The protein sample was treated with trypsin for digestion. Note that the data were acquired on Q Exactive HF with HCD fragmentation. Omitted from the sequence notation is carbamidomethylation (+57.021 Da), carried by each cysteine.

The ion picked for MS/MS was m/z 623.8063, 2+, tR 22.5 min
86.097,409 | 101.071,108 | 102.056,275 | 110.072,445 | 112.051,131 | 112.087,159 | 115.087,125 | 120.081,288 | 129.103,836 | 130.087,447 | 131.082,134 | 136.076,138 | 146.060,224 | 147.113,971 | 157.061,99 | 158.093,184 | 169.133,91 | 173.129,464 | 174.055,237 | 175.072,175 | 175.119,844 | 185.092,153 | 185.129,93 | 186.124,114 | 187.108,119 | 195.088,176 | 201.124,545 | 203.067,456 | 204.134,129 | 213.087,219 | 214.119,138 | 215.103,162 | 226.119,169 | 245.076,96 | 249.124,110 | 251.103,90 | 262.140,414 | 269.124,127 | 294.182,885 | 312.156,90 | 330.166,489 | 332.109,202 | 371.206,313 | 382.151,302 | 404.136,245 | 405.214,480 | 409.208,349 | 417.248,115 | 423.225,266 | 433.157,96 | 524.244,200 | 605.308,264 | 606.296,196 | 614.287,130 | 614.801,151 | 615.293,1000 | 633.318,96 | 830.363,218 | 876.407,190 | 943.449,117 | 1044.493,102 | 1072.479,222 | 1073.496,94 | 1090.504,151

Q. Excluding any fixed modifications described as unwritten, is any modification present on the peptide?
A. Modifications to report: none.

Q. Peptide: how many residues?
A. The peptide is 10 residues long.

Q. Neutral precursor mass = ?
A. The calculation (m/z − 1.00728) × 2 returns 1245.598 Da.

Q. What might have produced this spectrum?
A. RVDNESELER
Confidence in the match: almost certain, 99%

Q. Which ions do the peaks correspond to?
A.
mz,ion
175.119,y1
417.248,y3
633.318,y5
876.407,y7
1090.504,y9
371.206,b3
614.287,b5
830.363,b7
943.449,b8
1072.479,b9
158.093,y1-NH3
1073.496,y9-NH3
1044.493,a9
614.801,p-H2O^2
615.293,p-NH3^2
312.156,int. SEL-H2O
330.166,int. SEL
86.097,L/I immonium
102.056,E immonium
112.087,R-NH3 immonium

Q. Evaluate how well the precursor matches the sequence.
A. The deviation from the calculated m/z of 623.8047 is +2.5 ppm.